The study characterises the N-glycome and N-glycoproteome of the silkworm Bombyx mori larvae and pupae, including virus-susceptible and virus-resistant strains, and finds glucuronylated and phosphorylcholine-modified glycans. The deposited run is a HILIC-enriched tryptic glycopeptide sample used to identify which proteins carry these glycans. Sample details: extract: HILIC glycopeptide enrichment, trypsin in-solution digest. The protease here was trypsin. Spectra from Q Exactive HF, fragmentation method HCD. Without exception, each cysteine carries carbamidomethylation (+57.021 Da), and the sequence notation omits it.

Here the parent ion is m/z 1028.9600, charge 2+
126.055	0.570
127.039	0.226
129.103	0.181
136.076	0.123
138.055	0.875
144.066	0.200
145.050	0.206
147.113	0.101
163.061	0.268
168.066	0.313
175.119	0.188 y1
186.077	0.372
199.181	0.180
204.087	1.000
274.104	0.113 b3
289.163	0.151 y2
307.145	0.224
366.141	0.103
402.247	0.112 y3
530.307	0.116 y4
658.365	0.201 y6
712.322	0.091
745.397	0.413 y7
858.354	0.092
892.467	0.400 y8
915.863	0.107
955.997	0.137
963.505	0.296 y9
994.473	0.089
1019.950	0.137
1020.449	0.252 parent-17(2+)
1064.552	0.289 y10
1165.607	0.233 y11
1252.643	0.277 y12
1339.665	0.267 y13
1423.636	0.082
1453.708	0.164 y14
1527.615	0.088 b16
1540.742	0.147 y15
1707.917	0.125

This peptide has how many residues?
It has 20 residues.

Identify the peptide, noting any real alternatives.
TGDENSNSSTTAFSGAQINR
Match confidence: almost certain, 99%

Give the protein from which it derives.
UBR-type domain-containing protein (A0A8R2M1Z7), residues 3804 to 3823; number of other genes with the same peptide: 4.